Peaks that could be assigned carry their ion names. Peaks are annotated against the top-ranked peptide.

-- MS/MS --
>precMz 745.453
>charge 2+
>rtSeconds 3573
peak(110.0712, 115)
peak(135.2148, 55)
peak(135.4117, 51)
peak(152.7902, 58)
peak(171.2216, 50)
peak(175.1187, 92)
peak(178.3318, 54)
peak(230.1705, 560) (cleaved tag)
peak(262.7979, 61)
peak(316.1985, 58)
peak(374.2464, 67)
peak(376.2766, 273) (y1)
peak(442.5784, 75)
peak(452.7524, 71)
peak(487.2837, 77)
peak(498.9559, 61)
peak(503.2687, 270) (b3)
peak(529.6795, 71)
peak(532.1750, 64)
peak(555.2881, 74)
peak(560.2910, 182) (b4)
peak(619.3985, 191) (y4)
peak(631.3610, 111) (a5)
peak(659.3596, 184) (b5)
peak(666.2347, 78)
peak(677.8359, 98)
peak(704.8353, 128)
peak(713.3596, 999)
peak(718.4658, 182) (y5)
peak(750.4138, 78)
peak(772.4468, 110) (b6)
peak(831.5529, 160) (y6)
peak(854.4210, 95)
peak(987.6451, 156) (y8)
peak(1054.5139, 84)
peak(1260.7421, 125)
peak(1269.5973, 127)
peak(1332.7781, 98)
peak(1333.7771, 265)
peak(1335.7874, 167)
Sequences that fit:
1) [TMT6plex]-SADGVIVSGVK[TMT6plex] [very strong]
Modifications: a TMT 6/10/11-plex tag on the N-terminus and a TMT 6/10/11-plex tag on K11; Monoisotopic mass: 1488.8917 Da; Cleavages seen: 6 of 10; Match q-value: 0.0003; Organism: Felis catus

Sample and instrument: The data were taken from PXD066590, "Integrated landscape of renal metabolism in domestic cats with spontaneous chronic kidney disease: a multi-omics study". Sample origin: Felis catus. Sample conditions: material: kidney medulla. Peptides were generated by digestion with trypsin. Note that the instrument was Orbitrap Fusion Lumos.